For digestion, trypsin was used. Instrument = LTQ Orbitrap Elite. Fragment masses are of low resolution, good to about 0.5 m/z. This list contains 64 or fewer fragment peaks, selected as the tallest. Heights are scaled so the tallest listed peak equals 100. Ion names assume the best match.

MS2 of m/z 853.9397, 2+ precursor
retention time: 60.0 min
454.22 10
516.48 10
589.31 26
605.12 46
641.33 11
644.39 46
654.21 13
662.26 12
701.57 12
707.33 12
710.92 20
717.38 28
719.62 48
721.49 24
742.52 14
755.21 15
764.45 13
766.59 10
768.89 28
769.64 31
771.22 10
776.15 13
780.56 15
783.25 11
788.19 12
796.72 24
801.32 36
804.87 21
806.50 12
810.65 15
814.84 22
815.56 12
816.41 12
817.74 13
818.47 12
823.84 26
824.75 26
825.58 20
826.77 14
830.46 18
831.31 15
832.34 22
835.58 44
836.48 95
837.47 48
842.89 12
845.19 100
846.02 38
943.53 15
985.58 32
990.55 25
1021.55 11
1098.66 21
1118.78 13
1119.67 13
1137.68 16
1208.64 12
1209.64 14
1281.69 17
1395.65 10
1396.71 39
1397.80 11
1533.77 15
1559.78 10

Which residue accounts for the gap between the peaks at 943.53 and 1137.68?
The gap is 194.15, which matches histidine (H) with carbamidomethylation, residue mass 194.08.

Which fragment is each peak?
y4 (589.31), y5 (717.38), y6 (830.46), y7 (943.53), y8 (1137.68), y9 (1208.64), y9 2+ (605.12), y11 2+ (719.62), y12 2+ (768.89), b7 (764.45), b9 (990.55), b10 (1118.78), b11 (1281.69), b12 (1395.65), prec-H2O 2+ (845.19)

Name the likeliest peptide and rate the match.
VAVNDAH[Carbamidomethyl]LLQYNHR
Estimated confidence: very likely, 90%